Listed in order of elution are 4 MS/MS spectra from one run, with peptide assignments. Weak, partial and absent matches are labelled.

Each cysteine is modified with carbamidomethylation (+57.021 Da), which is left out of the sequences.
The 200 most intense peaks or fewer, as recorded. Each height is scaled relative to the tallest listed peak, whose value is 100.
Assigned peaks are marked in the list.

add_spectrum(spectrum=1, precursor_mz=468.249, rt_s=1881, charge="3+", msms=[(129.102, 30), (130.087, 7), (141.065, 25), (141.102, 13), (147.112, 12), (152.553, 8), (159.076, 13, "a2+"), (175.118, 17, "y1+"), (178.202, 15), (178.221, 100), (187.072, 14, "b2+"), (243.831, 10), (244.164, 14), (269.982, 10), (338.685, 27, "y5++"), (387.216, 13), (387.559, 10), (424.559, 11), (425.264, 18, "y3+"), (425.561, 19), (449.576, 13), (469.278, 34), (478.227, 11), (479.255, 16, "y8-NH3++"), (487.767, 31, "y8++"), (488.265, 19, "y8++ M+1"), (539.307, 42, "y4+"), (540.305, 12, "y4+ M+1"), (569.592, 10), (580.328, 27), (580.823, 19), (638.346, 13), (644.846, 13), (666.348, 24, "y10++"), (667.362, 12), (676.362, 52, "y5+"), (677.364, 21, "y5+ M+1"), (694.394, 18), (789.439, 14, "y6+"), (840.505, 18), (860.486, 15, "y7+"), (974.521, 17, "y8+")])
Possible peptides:
* ADK[+114.0429]NAIHNHIR (confidence 99%)
Modified residues: a diglycine remnant of ubiquitin on K3 | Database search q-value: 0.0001 | Observed mass: 1401.725 Da

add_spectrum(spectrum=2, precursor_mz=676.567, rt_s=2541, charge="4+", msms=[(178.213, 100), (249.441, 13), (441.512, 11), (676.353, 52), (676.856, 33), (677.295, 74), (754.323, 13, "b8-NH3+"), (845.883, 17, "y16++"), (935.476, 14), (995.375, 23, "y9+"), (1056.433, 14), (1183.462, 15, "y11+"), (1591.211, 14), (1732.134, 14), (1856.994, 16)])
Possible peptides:
* KENAGAAEK[+114.0429]AISVHSTPEGCSSACK (confidence 30%)
* K[+114.0429]ENAGAAEKAISVHSTPEGCSSACK (confidence 30%)
* anything else (confidence 40%)
The doubt is over which residue is modified.
Observed mass: 2702.239 Da

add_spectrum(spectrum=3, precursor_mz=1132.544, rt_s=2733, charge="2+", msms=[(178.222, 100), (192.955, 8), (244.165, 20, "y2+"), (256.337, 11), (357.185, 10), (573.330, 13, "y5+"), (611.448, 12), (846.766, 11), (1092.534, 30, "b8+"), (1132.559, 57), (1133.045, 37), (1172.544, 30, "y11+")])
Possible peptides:
* IK[+114.0429]QHLENDPGSNEDTDIPK (confidence 60%)
* anything else (confidence 40%)
Observed mass: 2263.073 Da

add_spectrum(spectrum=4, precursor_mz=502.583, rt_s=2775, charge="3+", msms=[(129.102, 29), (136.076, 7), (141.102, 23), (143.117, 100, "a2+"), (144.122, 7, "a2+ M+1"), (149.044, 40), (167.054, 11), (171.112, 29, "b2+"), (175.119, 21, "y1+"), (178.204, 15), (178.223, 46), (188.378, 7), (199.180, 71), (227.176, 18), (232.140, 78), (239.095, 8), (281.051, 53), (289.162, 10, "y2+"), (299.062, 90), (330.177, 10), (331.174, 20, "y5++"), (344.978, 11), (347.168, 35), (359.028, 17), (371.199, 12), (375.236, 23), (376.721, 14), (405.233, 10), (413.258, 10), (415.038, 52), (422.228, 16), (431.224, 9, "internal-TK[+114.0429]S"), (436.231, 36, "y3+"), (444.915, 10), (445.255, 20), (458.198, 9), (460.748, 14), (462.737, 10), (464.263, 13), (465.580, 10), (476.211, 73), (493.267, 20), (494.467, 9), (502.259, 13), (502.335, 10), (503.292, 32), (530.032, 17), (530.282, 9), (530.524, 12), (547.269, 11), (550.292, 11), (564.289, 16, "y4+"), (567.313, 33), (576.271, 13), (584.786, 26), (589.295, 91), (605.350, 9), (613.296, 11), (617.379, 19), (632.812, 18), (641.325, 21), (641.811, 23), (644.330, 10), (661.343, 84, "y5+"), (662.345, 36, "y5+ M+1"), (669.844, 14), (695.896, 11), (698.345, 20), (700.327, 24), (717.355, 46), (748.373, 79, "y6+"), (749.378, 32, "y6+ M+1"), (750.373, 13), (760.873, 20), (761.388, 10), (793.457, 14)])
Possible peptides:
* GLEDTK[+114.0429]SPQFNR (confidence 99%)
Modified residues: a diglycine remnant of ubiquitin on K6 | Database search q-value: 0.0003 | Observed mass: 1504.727 Da

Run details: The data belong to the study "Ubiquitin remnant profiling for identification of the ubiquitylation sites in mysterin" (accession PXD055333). The sample was obtained from Homo sapiens. Recorded for this sample: strain: HEK293T; material: cells; genotype: mysterin RING finger mutant (H4014N) overexpression; extract: K-ε-GG ubiquitin remnant peptide enrichment. Enzyme: trypsin. Acquired on Orbitrap Fusion Lumos with HCD.